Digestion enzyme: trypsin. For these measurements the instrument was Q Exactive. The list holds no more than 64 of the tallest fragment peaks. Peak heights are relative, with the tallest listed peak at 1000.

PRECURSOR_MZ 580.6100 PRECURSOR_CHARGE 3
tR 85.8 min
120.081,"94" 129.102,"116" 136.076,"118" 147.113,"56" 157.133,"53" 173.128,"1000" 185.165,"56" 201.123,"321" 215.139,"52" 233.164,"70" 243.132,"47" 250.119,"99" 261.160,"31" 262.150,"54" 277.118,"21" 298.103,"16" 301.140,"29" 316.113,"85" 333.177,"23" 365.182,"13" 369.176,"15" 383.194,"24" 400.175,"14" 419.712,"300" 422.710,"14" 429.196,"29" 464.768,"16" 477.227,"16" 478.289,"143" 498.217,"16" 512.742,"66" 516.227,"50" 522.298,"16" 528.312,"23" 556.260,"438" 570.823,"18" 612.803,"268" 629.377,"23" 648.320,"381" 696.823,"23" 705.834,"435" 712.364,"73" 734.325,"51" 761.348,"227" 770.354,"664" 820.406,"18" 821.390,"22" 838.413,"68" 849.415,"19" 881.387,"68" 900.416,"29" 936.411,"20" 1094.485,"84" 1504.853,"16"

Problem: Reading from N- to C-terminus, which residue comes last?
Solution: Arginine, i.e. R.

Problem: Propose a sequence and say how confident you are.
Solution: SLEDAISADTSGDFRR (prob. 99%)

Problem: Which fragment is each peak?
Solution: immonium F = 120.081, a2 = 173.128, b2 = 201.123, internal-LE-CO = 215.139, internal-LE = 243.132, internal-EDA-H2O = 298.103, internal-EDA = 316.113, y7²⁺ = 419.712, internal-LEDA = 429.196, y8²⁺ = 477.227, y3 = 478.289, b5-H2O = 498.217, y9²⁺ = 512.742, b5 = 516.227, y10²⁺ = 556.260, y11²⁺ = 612.803, y12²⁺ = 648.320, y13-H2O²⁺ = 696.823, y13²⁺ = 705.834, y14-H2O²⁺ = 761.348, y14²⁺ = 770.354, y7-H2O = 820.406, y7-NH3 = 821.390, y7 = 838.413, y8-NH3 = 936.411, y10-NH3 = 1094.485

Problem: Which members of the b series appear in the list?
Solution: b2 and b5.

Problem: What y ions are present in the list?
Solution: y3, y7, y8, y9, y10, y11, y12, y13 and y14.